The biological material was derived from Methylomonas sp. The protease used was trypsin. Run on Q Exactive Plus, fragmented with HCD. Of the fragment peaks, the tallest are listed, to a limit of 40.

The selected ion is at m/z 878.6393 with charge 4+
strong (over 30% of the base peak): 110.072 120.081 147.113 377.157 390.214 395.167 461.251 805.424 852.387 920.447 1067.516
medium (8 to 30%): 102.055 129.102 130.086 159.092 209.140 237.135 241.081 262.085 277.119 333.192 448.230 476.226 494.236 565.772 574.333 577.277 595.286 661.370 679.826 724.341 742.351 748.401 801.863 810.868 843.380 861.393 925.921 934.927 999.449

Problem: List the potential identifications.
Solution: EQHVTFPAHTIDEDTFEEGNM(ox)FDGSSIAGWK (0.99)

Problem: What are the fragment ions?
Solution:
mz,ion
102.055,a1
110.072,imm H
120.081,imm F
129.102,y1-H2O
130.086,y1-NH3
147.113,y1
159.092,imm W
209.140,int HV-CO
237.135,int HV
241.081,b2-NH3
262.085,int NM(ox)
277.119,int FE
333.192,y2
377.157,b3-H2O
390.214,y3
395.167,b3
461.251,y4
476.226,b4-H2O
494.236,b4
565.772,b10-H2O++
574.333,y5
577.277,b5-H2O
595.286,b5
661.370,y6
679.826,b12-H2O++
724.341,b6-H2O
742.351,b6
748.401,y7
801.863,b14-H2O++
805.424,y8
810.868,b14++
852.387,b15-H2O++
861.393,b15++
920.447,y9
925.921,b16-H2O++
934.927,b16++
999.449,b17++
1067.516,y10

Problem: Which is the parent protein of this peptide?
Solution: Glutamine synthetase (glnA, A0A177MV67, Methylomonas methanica), residues 29 to 59 (not unique: other genes encoding it, 2).